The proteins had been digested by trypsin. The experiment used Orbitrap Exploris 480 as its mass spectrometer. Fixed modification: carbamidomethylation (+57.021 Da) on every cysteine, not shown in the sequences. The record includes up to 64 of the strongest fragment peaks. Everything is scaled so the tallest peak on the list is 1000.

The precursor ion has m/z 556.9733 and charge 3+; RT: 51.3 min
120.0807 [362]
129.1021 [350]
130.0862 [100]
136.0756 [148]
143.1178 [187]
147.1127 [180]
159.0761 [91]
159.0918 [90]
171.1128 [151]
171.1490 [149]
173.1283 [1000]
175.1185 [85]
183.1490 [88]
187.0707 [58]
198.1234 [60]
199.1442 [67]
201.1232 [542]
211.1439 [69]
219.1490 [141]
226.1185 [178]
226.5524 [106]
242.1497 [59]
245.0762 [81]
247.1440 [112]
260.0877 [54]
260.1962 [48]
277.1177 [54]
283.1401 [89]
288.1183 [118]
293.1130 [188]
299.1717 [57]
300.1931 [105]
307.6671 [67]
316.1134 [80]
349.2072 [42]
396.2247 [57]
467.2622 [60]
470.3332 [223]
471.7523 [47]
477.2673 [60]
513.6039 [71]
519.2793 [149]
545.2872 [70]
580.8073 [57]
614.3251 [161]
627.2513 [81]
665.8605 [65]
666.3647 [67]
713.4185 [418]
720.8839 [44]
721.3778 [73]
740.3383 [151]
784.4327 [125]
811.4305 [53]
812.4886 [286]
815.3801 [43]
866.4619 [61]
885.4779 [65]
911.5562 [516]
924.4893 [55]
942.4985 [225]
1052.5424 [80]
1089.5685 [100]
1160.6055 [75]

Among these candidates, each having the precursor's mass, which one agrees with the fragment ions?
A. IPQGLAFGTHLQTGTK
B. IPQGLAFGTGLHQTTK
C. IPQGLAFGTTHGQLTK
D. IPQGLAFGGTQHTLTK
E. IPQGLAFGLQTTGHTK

The answer is B, IPQGLAFGTGLHQTTK. Matched b and y fragment ions: 12 for A, 16 for B, 12 for C, 12 for D and 12 for E.

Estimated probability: 99%
Assignments: 120.0807 -> Imm-F, 129.1021 -> y1-H2O, 130.0862 -> y1-NH3, 147.1127 -> y1, 183.1490 -> a2, 211.1439 -> b2, 242.1497 -> internal GLA, 283.1401 -> internal PQG, 299.1717 -> internal QGL, 307.6671 -> y5 2+, 349.2072 -> y3, 396.2247 -> b4, 467.2622 -> internal PQGLA, 471.7523 -> y9 2+, 477.2673 -> y4, 519.2793 -> y15 3+, 545.2872 -> y10 2+, 580.8073 -> y11 2+, 614.3251 -> y5, 665.8605 -> y13 2+, 666.3647 -> y13 2+ 13C, 720.8839 -> y14-H2O 2+, 721.3778 -> y14-NH3 2+, 784.4327 -> b8, 885.4779 -> b9, 924.4893 -> b10-H2O, 942.4985 -> b10, 1089.5685 -> y10, 1160.6055 -> y11